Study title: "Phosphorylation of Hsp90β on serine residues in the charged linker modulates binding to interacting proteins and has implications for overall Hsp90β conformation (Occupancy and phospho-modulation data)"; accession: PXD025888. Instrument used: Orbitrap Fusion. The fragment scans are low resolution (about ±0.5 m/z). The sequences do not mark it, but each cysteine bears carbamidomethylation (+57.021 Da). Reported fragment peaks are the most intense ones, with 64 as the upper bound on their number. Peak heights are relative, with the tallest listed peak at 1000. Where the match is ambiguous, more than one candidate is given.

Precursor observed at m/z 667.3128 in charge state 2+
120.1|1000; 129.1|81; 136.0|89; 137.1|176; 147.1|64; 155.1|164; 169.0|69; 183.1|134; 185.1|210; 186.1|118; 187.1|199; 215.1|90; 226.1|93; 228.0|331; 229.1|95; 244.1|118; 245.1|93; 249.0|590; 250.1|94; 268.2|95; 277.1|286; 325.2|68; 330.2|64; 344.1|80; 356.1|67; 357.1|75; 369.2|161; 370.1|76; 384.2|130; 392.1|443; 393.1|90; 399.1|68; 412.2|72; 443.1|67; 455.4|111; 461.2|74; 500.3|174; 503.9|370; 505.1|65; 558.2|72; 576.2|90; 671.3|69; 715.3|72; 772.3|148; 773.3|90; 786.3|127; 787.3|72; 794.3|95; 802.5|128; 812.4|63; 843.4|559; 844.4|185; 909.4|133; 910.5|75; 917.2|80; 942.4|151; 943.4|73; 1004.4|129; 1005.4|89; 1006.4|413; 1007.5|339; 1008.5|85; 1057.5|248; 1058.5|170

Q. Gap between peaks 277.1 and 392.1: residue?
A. The spacing comes out at 115.0. That corresponds to aspartate (D), residue mass 115.0.

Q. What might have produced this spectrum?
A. FEDVGGNDMTLK[+8.0142], 0.99

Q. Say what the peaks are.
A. y1+ +K[+8.0142] at 155.1, y2+ +L at 268.2, y3+ +T at 369.2, y4+ +M at 500.3, y7+ +GND at 786.3, y8+ +G at 843.4, y9+ +V at 942.4, y10+ +D at 1057.5, b2+ +FE at 277.1, b3+ +D at 392.1, y1-H2O+ at 137.1, y6-H2O++ at 356.1, a2+ at 249.0, b3+ iso1 at 393.1, y7+ iso1 at 787.3, y8+ iso1 at 844.4, y9+ iso1 at 943.4, y10+ iso1 at 1058.5

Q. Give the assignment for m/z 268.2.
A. That's y2+ at m/z 268.2, in other words the last 2 residues (LK), charge 1+.

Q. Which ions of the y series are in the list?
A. y1, y2, y3, y4, y7, y8, y9 and y10.

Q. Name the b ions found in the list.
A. b2 and b3.

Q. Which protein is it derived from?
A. Nuclear valosin-containing protein-like (NVL, O15381), residues 264 to 275.